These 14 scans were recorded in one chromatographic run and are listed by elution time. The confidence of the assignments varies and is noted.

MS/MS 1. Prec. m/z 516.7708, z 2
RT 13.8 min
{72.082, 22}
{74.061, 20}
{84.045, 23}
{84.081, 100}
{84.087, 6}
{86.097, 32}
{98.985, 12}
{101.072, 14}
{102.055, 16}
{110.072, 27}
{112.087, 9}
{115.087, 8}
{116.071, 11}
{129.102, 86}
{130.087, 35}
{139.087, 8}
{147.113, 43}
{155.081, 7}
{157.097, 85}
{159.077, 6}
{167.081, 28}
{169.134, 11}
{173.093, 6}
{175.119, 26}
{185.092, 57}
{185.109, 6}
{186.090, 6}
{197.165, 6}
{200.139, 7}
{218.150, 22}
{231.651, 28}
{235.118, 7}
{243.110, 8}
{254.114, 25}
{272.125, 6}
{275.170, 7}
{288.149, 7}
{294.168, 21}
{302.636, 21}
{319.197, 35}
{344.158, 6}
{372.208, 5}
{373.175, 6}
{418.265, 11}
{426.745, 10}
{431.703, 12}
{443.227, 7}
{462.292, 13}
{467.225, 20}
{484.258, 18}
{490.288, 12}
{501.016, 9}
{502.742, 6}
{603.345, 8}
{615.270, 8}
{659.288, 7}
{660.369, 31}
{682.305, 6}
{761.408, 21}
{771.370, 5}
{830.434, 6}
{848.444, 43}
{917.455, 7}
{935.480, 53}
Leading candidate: PSSTGGQVTAK
Conf.: 99%
Peak labels:
72.082  imm V
74.061  imm T
84.045  imm Q-NH3
84.081  imm K-NH3
101.072  imm Q
129.102  y1-H2O
130.087  y1-NH3
147.113  y1
155.081  int(TA-H2O)
157.097  a2
159.077  int(TG)
167.081  b2-H2O
173.093  int(TA)
185.092  b2
200.139  y2-H2O
218.150  y2
243.110  int(GGQ)
254.114  b3-H2O
272.125  b3
319.197  y3
344.158  int(TGGQ)
372.208  y8-H2O^2
373.175  b4
418.265  y4
603.345  y6
615.270  b7
660.369  y7
761.408  y8
830.434  y9-H2O
848.444  y9
917.455  y10-H2O
935.480  y10

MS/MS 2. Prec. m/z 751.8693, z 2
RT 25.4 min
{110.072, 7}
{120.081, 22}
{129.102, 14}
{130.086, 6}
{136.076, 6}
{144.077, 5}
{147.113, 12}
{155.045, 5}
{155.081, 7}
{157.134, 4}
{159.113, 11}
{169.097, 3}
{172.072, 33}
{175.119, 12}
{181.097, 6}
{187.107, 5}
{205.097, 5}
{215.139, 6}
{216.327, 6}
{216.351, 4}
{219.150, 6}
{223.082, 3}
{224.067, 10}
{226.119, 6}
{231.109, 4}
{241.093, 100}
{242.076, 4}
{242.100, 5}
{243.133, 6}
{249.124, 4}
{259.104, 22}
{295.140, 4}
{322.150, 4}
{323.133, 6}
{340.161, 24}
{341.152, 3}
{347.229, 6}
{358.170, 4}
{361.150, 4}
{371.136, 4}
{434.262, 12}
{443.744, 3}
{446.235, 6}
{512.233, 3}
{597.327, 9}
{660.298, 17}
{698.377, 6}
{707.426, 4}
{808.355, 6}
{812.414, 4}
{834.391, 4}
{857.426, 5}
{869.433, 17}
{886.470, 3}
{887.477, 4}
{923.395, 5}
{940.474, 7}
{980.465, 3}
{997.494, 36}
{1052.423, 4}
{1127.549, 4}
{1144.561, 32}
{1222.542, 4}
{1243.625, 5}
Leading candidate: NGSVFGAGNTYSTVK as its M+1 isotope
Conf.: 99%
Peak labels:
120.081  imm F
129.102  y1-H2O
130.086  y1-NH3
136.076  imm Y
144.077  a2
147.113  y1
155.045  b2-NH3
159.113  int(SV-CO)
169.097  int(SV-H2O)
172.072  b2
187.107  int(SV)
205.097  int(FG)
231.109  a3
241.093  b3-H2O
242.076  b3-NH3
259.104  b3
340.161  b4-H2O
347.229  y3
358.170  b4
434.262  y4
597.327  y5
698.377  y6
812.414  y7
869.433  y8
940.474  y9
980.465  y10-NH3
997.494  y10
1144.561  y11
1243.625  y12

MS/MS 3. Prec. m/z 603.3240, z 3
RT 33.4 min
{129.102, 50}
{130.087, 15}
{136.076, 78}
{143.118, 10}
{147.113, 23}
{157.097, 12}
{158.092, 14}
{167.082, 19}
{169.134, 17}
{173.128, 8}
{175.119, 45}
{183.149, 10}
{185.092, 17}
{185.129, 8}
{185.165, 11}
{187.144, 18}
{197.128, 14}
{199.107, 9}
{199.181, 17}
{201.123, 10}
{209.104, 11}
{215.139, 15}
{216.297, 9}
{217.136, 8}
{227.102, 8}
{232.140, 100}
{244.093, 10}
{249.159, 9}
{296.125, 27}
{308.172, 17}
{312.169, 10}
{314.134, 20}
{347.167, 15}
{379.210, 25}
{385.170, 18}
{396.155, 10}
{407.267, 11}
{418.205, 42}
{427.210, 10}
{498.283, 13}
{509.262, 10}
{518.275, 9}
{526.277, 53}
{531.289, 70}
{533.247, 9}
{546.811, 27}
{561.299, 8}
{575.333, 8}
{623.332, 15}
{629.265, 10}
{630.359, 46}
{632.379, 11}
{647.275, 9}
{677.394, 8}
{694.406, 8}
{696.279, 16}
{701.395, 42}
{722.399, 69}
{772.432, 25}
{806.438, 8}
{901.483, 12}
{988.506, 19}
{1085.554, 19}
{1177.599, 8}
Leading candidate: VAHAFPVPSEAAVLADGR as its M+1 isotope
Conf.: 99%
Peak labels:
143.118  a2
157.097  int(PS-CO)
158.092  y1-NH3
167.082  int(PS-H2O)
169.134  int(PV-CO)
175.119  y1
185.092  int(PS)
185.129  int(LA)
197.128  int(PV)
209.104  int(AH)
232.140  y2
244.093  int(ADG)
296.125  int(PSE-H2O)
308.172  b3
312.169  b6^2
314.134  int(PSE)
347.167  y3
379.210  b4
385.170  int(PSEA)
418.205  y4
427.210  int(AHAF)
498.283  a5
509.262  b10-H2O^2
526.277  b5
531.289  y5
623.332  b6
630.359  y6
694.406  a7
701.395  y7
722.399  b7
772.432  y8
988.506  y10
1085.554  y11
1177.599  b12

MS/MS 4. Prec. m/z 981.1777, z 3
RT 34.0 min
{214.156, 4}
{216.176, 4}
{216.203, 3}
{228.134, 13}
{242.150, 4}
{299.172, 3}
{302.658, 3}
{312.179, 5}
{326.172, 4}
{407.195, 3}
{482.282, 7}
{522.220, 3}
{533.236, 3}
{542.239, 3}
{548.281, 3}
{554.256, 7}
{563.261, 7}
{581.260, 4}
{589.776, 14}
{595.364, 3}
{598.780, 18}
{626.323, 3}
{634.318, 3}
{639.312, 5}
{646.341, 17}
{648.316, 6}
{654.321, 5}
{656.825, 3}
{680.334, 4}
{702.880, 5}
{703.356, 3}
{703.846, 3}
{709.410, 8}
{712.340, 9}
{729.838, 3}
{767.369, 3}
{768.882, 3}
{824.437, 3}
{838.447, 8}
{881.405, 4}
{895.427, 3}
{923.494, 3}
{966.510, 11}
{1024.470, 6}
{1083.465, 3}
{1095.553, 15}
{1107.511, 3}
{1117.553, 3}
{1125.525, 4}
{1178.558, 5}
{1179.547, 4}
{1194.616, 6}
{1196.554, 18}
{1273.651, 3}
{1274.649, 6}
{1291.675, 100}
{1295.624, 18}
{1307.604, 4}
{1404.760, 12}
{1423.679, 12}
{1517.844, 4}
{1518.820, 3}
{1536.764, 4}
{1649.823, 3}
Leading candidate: LNDTVHSQETAVQILPVEQENLGLHR as its M+1 isotope
Conf.: 99%
Peak labels:
214.156  int(QI-CO)
228.134  b2
242.150  int(QI)
299.172  int(AVQ)
312.179  y2
326.172  int(PVE)
482.282  y4
548.281  y9^2
554.256  b10-H2O^2
563.261  b10^2
589.776  b11-H2O^2
595.364  y5
598.780  b11^2
639.312  b12-H2O^2
646.341  y11^2
648.316  b12^2
680.334  b6
702.880  y12^2
709.410  y6
712.340  b13^2
767.369  b7
768.882  b14^2
838.447  y7
895.427  b8
923.494  b17^2
966.510  y8
1024.470  b9
1095.553  y9
1107.511  b10-H2O
1125.525  b10
1194.616  y10
1196.554  b11
1274.649  y11-NH3
1291.675  y11
1295.624  b12
1404.760  y12
1423.679  b13
1517.844  y13
1536.764  b14

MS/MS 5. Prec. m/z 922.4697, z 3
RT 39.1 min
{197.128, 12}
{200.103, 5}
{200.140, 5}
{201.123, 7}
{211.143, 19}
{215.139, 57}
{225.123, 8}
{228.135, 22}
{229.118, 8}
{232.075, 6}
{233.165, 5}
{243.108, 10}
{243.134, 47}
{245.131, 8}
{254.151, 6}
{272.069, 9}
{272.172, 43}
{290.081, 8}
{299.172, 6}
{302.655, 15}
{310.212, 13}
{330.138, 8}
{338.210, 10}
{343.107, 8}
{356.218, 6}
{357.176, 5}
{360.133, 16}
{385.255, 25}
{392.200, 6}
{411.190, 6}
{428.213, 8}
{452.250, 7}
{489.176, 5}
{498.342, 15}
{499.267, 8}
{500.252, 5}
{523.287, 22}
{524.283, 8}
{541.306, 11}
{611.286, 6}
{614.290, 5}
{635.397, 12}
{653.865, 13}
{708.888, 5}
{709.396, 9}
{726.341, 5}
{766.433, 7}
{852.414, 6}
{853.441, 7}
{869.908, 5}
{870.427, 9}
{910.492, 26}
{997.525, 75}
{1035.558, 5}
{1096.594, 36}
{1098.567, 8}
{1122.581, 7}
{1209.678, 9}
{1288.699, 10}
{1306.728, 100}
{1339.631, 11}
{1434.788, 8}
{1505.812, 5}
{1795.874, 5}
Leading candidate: ELINASNQVEC[Carbamidomethyl]AQPLVSGSMHLLPR as its M+2 isotope
Conf.: 99%
Peak labels:
200.103  int(AQ)
200.140  int(IN-CO)
201.123  int(VE-CO)
211.143  int(PL)
215.139  a2
225.123  b2-H2O
228.135  int(IN)
229.118  int(VE)
232.075  int(C[Carbamidomethyl]A)
243.108  int(NQ)
243.134  b2
272.069  int(EC[Carbamidomethyl]-H2O)
272.172  y2
290.081  int(EC[Carbamidomethyl])
299.172  int(INA)
310.212  int(PLV)
330.138  int(SNQ)
338.210  b3-H2O
356.218  b3
357.176  int(QVE)
360.133  int(C[Carbamidomethyl]AQ)
385.255  y3
452.250  b4-H2O
489.176  int(EC[Carbamidomethyl]AQ)
498.342  y4
499.267  y9^2
523.287  b5-H2O
635.397  y5
653.865  y12^2
708.888  y13-H2O^2
709.396  y13-H2O^2+i
766.433  y6
852.414  b8-H2O
870.427  b8
910.492  y8
997.525  y9
1096.594  y10
1209.678  y11
1306.728  y12
1434.788  y13
1505.812  y14

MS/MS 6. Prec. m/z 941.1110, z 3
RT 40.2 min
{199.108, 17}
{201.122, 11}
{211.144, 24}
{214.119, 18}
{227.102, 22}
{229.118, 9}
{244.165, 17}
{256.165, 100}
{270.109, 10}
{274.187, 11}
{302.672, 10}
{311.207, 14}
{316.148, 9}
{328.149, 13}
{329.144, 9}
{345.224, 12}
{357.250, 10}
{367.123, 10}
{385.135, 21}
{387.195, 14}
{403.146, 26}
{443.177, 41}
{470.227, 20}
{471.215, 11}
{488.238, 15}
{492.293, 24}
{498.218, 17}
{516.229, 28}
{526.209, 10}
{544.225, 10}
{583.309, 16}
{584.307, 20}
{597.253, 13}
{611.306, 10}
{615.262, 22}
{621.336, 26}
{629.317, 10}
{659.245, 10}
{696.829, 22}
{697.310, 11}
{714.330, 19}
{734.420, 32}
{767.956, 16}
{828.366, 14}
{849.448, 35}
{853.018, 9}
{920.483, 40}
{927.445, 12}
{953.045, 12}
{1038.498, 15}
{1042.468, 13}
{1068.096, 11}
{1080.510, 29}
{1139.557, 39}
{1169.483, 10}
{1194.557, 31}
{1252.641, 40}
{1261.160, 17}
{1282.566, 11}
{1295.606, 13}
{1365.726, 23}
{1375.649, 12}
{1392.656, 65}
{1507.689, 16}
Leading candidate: AALMPETDTAVNVDPTNC[Carbamidomethyl]ADIEFAVR as its M+1 isotope
Conf.: 98%
Peak labels:
256.165  b3
274.187  y2
328.149  int(PET)
329.144  int(NVD)
345.224  y3
443.177  int(PETD)
492.293  y4
544.225  int(PETDT)
615.262  int(PETDTA)
621.336  y5
659.245  int(PTNC[Carbamidomethyl]AD)
696.829  y12^2
734.420  y6
849.448  y7
920.483  y8
1080.510  y9
1194.557  y10
1295.606  y11
1392.656  y12
1507.689  y13

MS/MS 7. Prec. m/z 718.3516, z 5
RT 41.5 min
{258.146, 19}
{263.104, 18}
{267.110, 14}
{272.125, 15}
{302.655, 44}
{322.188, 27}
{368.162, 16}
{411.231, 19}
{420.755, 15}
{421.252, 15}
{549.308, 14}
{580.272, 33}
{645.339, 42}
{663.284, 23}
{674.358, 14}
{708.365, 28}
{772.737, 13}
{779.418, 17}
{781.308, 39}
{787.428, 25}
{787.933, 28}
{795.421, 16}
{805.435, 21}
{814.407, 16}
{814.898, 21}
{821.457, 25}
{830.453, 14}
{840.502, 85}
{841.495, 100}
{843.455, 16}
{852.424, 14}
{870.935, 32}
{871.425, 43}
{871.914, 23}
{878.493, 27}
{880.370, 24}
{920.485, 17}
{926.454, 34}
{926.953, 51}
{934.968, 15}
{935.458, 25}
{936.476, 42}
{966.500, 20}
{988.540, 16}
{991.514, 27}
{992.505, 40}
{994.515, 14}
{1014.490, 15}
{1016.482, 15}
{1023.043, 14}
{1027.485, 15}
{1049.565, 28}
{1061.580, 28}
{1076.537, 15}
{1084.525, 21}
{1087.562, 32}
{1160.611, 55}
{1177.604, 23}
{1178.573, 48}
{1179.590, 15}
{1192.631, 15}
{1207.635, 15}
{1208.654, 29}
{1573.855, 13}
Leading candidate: DIEDHNGVFDESQLFHEPGKEILDLKEEFR as its M+2 isotope
Conf.: 90%
Peak labels:
322.188  y2
411.231  y6^2
580.272  y4
708.365  y5
781.308  b7
787.428  y13^2
787.933  y13^2+i
821.457  y6
843.455  y14-NH3^2
880.370  b8
920.485  y15^2
936.476  y7
1049.565  y8
1573.855  y13

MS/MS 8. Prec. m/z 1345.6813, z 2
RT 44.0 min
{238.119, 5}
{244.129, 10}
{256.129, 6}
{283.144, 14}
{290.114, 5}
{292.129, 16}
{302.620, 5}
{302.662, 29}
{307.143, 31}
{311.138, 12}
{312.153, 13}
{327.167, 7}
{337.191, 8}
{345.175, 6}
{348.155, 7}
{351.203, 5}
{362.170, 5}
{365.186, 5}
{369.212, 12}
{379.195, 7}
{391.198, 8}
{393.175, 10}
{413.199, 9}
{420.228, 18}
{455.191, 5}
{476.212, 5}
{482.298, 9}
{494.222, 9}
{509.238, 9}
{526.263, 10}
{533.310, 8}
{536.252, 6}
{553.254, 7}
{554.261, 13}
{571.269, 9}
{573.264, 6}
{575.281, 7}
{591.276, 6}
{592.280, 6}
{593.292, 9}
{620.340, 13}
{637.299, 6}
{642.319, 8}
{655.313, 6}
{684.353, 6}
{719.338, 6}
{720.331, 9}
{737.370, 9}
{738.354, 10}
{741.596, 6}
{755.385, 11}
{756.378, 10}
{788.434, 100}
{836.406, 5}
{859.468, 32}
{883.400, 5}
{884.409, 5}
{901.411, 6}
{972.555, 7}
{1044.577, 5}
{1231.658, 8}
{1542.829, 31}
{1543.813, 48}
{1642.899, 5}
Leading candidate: FYSGVTTYQVPVDTSALAPASLLC[Carbamidomethyl]K as its M+2 isotope
Conf.: 85%
Could also be: FYSGVTTYQ[Deamidated]VPVDTSALAPASLLC[Carbamidomethyl]K as its M+1 isotope 15%
Peak labels (top candidate):
238.119  int(PAS-H2O)
244.129  int(SGV)
256.129  int(PAS)
283.144  a2
290.114  y2-NH3
292.129  int(YQ)
307.143  y2
311.138  b2
312.153  int(PVD)
327.167  int(APAS)
345.175  int(SGVT)
369.212  int(PASL)
391.198  int(YQV)
393.175  int(TYQ)
413.199  int(PVDT)
420.228  y3
455.191  b4
482.298  int(PASLL)
494.222  int(TTYQ)
526.263  a5
533.310  y4
536.252  b5-H2O
554.261  b5
571.269  int(PVDTSA)
620.340  y5
637.299  b6-H2O
655.313  b6
738.354  b7-H2O
788.434  y7
859.468  y8
901.411  b8-H2O
972.555  y9
1231.658  y12
1542.829  y15

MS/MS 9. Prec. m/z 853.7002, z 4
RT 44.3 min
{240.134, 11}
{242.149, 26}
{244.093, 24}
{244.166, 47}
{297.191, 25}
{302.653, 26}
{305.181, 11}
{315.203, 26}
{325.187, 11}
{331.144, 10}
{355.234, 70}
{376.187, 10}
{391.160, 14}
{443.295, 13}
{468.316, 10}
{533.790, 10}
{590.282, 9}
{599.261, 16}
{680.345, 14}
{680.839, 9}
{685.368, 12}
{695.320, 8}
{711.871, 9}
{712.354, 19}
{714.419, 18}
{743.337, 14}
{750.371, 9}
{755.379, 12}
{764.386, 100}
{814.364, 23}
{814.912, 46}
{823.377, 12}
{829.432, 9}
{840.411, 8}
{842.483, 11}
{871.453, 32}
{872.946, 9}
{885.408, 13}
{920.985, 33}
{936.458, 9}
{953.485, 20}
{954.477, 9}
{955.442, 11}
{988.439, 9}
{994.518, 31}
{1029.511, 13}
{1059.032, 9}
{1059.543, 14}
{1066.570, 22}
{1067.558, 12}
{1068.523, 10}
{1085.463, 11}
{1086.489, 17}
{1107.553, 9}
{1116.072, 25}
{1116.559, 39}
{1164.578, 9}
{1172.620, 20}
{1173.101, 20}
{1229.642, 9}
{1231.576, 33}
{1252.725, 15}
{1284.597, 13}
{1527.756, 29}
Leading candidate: LLQLGC[Carbamidomethyl]GPNLLNEFVLTPAKSDAEDAAEKAPK as its M+2 isotope
Conf.: 85%
Could also be: LLQLGC[Carbamidomethyl]GPNLLN[Deamidated]EFVLTPAKSDAEDAAEKAPK as its M+1 isotope 10%
Peak labels (top candidate):
242.149  int(LQ)
244.093  int(NE)
244.166  y2
297.191  y3-H2O
315.203  y3
325.187  int(PNL)
331.144  int(LGC[Carbamidomethyl])
355.234  b3
376.187  int(EFV)
391.160  int(NEF)
443.295  y4
468.316  b4
680.345  y13^2
685.368  b6
714.419  y7
755.379  y15-H2O^2
764.386  y15^2
814.912  y16^2
829.432  y8
871.453  y17^2
920.985  y18^2
936.458  b9-NH3
953.485  b9
994.518  y19^2
1029.511  y10
1059.032  y20^2
1059.543  y20^2+i
1066.570  b10
1107.553  y21-NH3^2
1116.072  y21^2
1172.620  y22^2
1231.576  y12
1527.756  y15

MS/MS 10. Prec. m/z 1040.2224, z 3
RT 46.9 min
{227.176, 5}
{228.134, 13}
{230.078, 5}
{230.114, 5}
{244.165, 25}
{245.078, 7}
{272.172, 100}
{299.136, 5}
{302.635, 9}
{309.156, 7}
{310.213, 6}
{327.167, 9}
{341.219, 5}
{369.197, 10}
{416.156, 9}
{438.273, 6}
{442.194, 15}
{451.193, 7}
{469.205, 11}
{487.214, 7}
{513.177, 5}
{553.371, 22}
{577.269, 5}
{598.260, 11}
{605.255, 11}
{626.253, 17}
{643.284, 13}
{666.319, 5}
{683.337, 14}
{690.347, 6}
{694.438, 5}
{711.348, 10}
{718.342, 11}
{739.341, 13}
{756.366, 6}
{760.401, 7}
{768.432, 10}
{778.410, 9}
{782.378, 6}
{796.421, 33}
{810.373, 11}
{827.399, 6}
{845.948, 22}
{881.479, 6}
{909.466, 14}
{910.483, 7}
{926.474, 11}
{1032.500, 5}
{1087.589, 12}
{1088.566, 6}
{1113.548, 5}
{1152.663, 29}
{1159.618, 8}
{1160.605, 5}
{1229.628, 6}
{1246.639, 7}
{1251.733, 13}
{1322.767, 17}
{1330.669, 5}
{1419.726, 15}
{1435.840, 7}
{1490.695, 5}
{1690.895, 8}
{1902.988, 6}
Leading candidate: LLPTQDYLPSVSLPPHLSPFATALTADPR as its M+1 isotope
Conf.: 45%
Could also be: LLPTQ[Deamidated]DYLPSVSLPPHLSPFATALTADPR 15%; something unlisted 40%
Peak labels (top candidate):
227.176  b2
272.172  y2
309.156  int(PTQ-H2O)
327.167  int(PTQ)
442.194  int(PTQD)
605.255  int(PTQDY)
718.342  int(PTQDYL)
845.948  y16^2
1087.589  y21^2
1159.618  y11
1229.628  y12-NH3
1246.639  y12
1690.895  y16

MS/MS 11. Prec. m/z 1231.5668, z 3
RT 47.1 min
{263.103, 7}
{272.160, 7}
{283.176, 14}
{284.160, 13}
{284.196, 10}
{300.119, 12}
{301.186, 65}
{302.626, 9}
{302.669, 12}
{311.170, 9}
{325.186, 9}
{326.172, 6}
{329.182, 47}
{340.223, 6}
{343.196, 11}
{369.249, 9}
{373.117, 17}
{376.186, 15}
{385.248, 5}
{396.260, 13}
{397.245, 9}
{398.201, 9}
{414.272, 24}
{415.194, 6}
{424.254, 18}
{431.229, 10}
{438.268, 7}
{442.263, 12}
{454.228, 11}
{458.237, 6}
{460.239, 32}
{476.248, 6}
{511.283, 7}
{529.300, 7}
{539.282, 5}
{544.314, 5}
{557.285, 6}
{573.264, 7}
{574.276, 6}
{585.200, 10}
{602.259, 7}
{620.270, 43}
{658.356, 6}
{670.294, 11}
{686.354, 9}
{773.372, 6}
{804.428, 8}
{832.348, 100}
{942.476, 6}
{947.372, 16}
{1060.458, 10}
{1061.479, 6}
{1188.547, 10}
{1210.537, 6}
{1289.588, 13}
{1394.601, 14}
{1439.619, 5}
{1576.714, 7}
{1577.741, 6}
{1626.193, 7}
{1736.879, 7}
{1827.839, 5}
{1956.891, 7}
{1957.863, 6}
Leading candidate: GTGLIFDLSPDLQTDYESYTWTKLDPDC[Carbamidomethyl]PDTK as its M+1 isotope
Conf.: 80%
Could also be: GTGLIFDLSPDLQ[Deamidated]TDYESYTWTKLDPDC[Carbamidomethyl]PDTK 10%
Peak labels (top candidate):
263.103  int(FD)
272.160  int(TGL)
284.196  int(GLI)
300.119  int(SPD)
301.186  a4
311.170  b4-H2O
325.186  int(LQT-H2O)
329.182  b4
343.196  int(LQT)
373.117  int(PDC[Carbamidomethyl])
376.186  int(IFD)
414.272  a5
424.254  b5-H2O
442.263  b5
454.228  int(PDLQ)
460.239  y4
602.259  y5-H2O
620.270  y5
686.354  b7-H2O
832.348  y7
947.372  y8
1060.458  y9
1188.547  y10
1289.588  y11
1394.601  y23^2
1576.714  y13

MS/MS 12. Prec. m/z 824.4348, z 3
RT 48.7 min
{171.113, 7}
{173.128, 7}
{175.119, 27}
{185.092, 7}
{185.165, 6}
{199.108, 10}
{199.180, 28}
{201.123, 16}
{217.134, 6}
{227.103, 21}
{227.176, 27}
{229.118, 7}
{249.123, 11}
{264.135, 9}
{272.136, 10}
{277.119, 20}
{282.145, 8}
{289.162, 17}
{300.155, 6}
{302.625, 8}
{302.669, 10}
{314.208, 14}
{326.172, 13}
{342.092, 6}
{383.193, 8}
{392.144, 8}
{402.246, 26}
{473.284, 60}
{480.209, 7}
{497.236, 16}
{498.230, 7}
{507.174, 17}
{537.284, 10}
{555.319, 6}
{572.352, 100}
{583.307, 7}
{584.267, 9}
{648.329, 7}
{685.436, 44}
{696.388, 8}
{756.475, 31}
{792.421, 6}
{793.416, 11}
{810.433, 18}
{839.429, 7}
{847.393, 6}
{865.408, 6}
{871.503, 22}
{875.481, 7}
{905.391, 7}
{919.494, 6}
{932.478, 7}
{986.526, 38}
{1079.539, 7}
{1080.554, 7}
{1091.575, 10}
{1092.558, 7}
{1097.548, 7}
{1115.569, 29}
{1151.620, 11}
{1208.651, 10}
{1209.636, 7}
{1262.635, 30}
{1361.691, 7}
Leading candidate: LLSPDGLNPTTVFEDDAIVALNR as its M+1 isotope
Conf.: 99%
Peak labels:
171.113  int(GL)
173.128  int(LS-CO)
175.119  y1
185.092  int(SP)
199.108  int(PT)
199.180  a2
201.123  int(LS)
227.176  b2
249.123  int(FE-CO)
272.136  y2-NH3
277.119  int(FE)
282.145  int(PTT-H2O)
289.162  y2
300.155  int(PTT)
314.208  b3
383.193  int(PDGL)
392.144  int(FED)
402.246  y3
473.284  y4
497.236  int(PDGLN)
507.174  int(FEDD)
555.319  y5-NH3
572.352  y5
583.307  b6
685.436  y6
696.388  b7
756.475  y7
792.421  b8-H2O
793.416  b8-NH3
810.433  b8
871.503  y8
986.526  y9
1091.575  b11-H2O
1092.558  b11-NH3
1097.548  y10-H2O
1115.569  y10
1208.651  b12
1262.635  y11

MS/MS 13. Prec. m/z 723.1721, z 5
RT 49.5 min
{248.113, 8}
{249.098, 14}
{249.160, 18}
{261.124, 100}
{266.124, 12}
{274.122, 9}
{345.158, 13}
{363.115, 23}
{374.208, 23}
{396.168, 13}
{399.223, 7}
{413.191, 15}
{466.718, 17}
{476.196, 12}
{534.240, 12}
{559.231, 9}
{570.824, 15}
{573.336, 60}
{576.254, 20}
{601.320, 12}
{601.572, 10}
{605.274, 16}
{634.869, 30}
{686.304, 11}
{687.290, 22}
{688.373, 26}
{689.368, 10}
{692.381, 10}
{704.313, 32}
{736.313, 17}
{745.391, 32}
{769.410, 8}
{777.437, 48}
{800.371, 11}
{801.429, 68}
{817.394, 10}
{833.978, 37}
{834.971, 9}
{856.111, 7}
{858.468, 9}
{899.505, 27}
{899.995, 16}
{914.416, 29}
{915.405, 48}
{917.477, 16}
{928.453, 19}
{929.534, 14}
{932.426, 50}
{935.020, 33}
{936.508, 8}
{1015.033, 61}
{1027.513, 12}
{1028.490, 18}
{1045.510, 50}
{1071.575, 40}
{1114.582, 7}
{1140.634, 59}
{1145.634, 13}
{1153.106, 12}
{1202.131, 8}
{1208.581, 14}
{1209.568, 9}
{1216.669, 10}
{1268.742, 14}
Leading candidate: QHFYQIDLYPYIC[Carbamidomethyl]AMLGLDKPNKIDGLIDR as its M+2 isotope
Conf.: 99%
Peak labels:
248.113  b2-H2O
249.098  b2-NH3
261.124  int(YP)
266.124  b2
274.122  int(IC[Carbamidomethyl])
345.158  int(IC[Carbamidomethyl]A)
363.115  int(C[Carbamidomethyl]AM)
374.208  int(LYP)
396.168  b3-NH3
399.223  int(LGLD)
413.191  b3
466.718  b7^2
476.196  int(IC[Carbamidomethyl]AM)
534.240  int(PYIC[Carbamidomethyl])
559.231  b4-NH3
570.824  y10^2
573.336  y5
576.254  b4
605.274  int(PYIC[Carbamidomethyl]A)
634.869  y11^2
686.304  b5-H2O
687.290  b5-NH3
688.373  y6
692.381  y12^2
704.313  b5
736.313  int(PYIC[Carbamidomethyl]AM)
777.437  y14^2
800.371  b6-NH3
801.429  y21^3
817.394  b6
833.978  y15^2
899.505  y16^2
914.416  b7-H2O
915.405  b7-NH3
929.534  y8
932.426  b7
935.020  y17^2
1015.033  y18^2
1027.513  b8-H2O
1028.490  b8-NH3
1045.510  b8
1071.575  y19^2
1140.634  y10
1153.106  y20^2
1208.581  b9
1268.742  y11

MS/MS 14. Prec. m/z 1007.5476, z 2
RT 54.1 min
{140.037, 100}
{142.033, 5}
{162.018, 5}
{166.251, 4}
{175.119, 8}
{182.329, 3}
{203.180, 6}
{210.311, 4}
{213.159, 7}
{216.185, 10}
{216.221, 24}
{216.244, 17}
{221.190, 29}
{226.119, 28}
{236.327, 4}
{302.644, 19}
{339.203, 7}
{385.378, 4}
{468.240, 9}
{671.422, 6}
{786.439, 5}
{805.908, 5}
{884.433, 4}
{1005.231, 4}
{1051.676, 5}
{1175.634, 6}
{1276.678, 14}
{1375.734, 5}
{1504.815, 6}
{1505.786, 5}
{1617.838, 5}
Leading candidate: GLPQ[Deamidated]IEVTFEIDVNGILR
Conf.: 75%
Could also be: GLPQIEVTFEIDVNGILR as its M+1 isotope 15%
Peak labels (top candidate):
175.119  y1
671.422  y6
786.439  y7
1175.634  y10
1276.678  y11
1375.734  y12
1504.815  y13

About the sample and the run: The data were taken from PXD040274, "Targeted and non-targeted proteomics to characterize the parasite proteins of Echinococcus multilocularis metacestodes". This one is from Echinococcus multilocularis. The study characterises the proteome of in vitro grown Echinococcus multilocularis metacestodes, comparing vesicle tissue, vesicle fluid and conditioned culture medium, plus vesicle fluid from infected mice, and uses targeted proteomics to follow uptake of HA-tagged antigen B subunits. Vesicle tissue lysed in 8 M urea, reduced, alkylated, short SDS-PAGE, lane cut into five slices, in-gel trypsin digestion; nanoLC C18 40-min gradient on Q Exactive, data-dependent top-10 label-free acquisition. Sample conditions: material: metacestode vesicle tissue; method: nanoLC C18, Q Exactive, data-dependent label-free. The proteins underwent trypsin digestion. Acquired with HCD fragmentation.